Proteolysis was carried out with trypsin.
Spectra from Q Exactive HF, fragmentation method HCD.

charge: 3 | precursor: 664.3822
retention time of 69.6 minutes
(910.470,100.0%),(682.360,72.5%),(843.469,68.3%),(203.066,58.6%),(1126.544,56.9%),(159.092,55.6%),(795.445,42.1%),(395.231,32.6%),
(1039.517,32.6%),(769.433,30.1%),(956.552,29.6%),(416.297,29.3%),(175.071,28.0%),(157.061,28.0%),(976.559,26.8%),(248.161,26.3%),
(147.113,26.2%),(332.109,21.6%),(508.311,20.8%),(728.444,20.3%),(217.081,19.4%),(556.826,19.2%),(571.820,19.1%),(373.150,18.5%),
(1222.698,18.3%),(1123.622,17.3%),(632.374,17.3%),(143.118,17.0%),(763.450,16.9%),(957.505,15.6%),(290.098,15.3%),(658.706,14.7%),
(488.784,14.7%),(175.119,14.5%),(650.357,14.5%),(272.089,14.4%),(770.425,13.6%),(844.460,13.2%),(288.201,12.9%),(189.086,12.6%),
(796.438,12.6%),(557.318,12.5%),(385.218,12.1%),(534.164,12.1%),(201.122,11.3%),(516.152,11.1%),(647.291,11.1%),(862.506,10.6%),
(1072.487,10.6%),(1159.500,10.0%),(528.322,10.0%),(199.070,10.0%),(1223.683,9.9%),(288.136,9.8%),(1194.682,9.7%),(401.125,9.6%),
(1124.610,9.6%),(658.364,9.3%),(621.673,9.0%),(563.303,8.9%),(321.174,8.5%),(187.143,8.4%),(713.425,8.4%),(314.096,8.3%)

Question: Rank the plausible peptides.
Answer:
* APIRPDIVNFVHTN[Deamidated]LRK 98%

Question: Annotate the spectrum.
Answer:
y1 +K: 147.113
y3 +LR: 416.297
y5 +TN[Deamidated]: 632.374
y6 +H: 769.433
y6++: 385.218
b6: 650.357
b7 +I: 763.450
b8 +V: 862.506
b9 +N: 976.559
b9++: 488.784
b10 +F: 1123.622
b11 +V: 1222.698
p-H2O+++: 658.364
p-NH3+++: 658.706

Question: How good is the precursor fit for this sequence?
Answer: The calculated m/z equals 664.3777; accordingly, the error equals +6.8 ppm.

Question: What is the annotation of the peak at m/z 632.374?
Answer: That's y5 at m/z 632.374, in other words the last 5 residues (TNLRK), charge 1+.